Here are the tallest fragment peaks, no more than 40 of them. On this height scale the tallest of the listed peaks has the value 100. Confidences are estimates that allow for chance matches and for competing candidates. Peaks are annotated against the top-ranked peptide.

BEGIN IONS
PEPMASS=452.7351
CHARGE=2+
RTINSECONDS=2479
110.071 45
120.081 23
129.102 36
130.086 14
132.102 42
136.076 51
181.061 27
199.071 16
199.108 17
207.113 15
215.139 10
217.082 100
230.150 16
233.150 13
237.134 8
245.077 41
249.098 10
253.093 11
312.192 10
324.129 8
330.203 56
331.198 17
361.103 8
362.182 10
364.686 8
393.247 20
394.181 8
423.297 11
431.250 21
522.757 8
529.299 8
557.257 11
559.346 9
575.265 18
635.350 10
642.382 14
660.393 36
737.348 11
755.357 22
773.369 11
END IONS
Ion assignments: y1 132.102, y2 233.150, y3 330.203, y4 431.250, y5 559.346, y6 660.393, b2 245.077, b5 575.265, b7 773.369, y2-H2O 215.139, y3-H2O 312.192, y6-H2O 642.382, b5-H2O 557.257, b7-H2O 755.357, a2 217.082, int TP 199.108, int TK 230.150, int TKT 331.198
Possible sequences:
- DETKTPTL, secure, 99%
Elemental formula: C38H65N9O16; Monoisotopic mass: 903.4549 Da; Precursor mass error: +0.8 ppm; Explained intensity: 56%; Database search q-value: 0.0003; Residues whose order the peaks leave open: D1-E2

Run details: The analysed material came from Homo sapiens. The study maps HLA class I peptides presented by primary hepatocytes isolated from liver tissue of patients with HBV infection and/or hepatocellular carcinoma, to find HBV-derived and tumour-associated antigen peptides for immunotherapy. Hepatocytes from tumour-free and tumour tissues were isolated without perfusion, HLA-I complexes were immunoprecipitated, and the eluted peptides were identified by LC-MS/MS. HLA-I immunoprecipitation from isolated hepatocytes; peptides eluted with 0.15% TFA, 10 kDa filtered, C18/HLB desalted; nanoLC (50 cm C18, 2 h gradient) on Orbitrap Fusion Lumos, positive mode, DDA with HCD fragmentation. Sample details: extract: HLA-I bound peptides (immunoprecipitation). There was no protease digestion in this experiment. Instrument used: Orbitrap Fusion Lumos. Fragmentation used: HCD.